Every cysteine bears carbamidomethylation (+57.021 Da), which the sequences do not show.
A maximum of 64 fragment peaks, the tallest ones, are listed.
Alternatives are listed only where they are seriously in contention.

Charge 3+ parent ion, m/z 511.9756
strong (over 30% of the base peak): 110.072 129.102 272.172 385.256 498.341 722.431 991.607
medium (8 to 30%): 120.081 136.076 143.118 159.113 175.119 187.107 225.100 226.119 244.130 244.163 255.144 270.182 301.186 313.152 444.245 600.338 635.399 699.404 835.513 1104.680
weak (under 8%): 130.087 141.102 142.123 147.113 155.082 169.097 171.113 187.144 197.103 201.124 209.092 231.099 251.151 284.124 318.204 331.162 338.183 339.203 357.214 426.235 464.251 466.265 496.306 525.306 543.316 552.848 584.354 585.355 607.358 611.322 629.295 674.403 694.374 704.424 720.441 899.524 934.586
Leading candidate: VSDKLGVISHLLPR, confident
Theoretical neutral mass: 1532.9039 Da | Matched intensity: 71% | Residues whose order the peaks leave open: V1-S2, D3-K4
Explained peaks: [(110.07, "imm(H)"), (143.12, "internal LG-CO"), (159.11, "a(2)"), (169.10, "b(2)-H2O"), (171.11, "internal LG"), (175.12, "y(1)"), (187.11, "b(2)"), (197.10, "internal SH-CO"), (201.12, "internal IS"), (225.10, "internal SH"), (244.13, "internal DK"), (251.15, "internal HL"), (255.14, "y(2)-NH3"), (270.18, "internal LGV"), (272.17, "y(2)"), (284.12, "b(3)-H2O"), (313.15, "internal SDK-H2O"), (318.20, "y(5)²⁺"), (331.16, "internal SDK"), (338.18, "internal ISH"), (357.21, "internal DKL"), (385.26, "y(3)"), (444.25, "internal SDKL"), (496.31, "y(9)²⁺"), (498.34, "y(4)"), (525.31, "b(5)-H2O"), (543.32, "b(5)"), (552.85, "y(10)²⁺"), (600.34, "b(6)"), (635.40, "y(5)"), (674.40, "y(12)²⁺"), (699.40, "b(7)"), (704.42, "y(6)-H2O"), (722.43, "y(6)"), (835.51, "y(7)"), (899.52, "b(9)"), (934.59, "y(8)"), (991.61, "y(9)"), (1104.68, "y(10)")]

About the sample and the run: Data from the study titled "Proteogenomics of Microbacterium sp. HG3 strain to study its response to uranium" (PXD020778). The sample originates from Microbacterium sp. Conditions of this sample: strain: HG3. Digest: trypsin. The mass spectrometer was Q Exactive HF.